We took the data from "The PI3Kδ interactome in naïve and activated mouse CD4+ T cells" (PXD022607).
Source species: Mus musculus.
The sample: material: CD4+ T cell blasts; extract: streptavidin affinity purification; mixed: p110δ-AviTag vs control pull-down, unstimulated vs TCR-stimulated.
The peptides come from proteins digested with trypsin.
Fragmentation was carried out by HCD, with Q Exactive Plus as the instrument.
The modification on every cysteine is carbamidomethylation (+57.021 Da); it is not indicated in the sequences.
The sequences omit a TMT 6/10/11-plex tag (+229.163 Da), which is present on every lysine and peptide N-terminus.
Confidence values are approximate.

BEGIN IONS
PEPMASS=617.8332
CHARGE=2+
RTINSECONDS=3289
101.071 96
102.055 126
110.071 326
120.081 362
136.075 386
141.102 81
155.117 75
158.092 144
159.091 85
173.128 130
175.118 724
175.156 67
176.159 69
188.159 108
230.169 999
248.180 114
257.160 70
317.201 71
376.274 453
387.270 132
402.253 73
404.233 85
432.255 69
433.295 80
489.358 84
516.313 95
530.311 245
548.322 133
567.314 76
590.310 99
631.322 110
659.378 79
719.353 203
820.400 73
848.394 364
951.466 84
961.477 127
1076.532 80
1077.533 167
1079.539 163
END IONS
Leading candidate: SSWEELVR (confidence 0.99)
Error: -3.1 ppm | Intensity explained: 48% | Backbone bonds with an ion: 7 of 7 | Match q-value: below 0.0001 | Source protein: Ubiquitin carboxyl-terminal hydrolase 25 (Usp25, P57080) | Taxon: Mus musculus | Residues the ladder does not order: none
Peak labels: imm E (102.055), y1-NH3 (158.092), imm W (159.091), y1 (175.118), cleaved tag (230.169), y2-NH3 (257.160), b1 (317.201), y3 (387.270), b2 (404.233), y4 (516.313), b3 (590.310), b4 (719.353), a5 (820.400), b5 (848.394), b6 (961.477)